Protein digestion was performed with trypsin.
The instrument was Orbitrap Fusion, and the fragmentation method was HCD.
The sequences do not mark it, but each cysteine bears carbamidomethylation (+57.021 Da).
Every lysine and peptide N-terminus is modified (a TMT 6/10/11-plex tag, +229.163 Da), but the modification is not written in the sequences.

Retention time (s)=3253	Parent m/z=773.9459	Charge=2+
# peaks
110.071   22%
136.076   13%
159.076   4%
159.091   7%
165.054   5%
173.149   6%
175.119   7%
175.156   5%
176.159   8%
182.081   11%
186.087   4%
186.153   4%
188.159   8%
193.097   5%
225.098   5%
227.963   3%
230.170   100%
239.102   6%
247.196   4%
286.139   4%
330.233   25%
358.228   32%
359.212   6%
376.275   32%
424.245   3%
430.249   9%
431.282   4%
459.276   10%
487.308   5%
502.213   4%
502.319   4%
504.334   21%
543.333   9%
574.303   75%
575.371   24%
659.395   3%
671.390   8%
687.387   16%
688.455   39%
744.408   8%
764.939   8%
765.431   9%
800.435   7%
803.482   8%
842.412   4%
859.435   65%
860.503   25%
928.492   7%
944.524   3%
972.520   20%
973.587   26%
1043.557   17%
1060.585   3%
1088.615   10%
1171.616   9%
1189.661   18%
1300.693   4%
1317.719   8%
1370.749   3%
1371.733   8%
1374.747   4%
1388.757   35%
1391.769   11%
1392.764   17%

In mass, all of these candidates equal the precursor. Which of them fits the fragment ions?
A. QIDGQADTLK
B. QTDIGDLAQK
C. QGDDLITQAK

B - QTDIGDLAQK. Tally of matched b and y ions: 4 for A, 18 for B and 6 for C.

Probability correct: 99%
Peak labels:
tag ion	230.170
internal DIG	286.139
a1	330.233
b1	358.228
y1	376.275
a2	431.282
b2	459.276
y2-NH3	487.308
y2	504.334
b3	574.303
y3	575.371
a4	659.395
b4	687.387
y4	688.455
b5	744.408
p-H2O^2	764.939
p-NH3^2	765.431
y5	803.482
b6-NH3	842.412
b6	859.435
y6	860.503
a7	944.524
b7	972.520
y7	973.587
b8	1043.557
y8	1088.615
b9	1171.616
y9	1189.661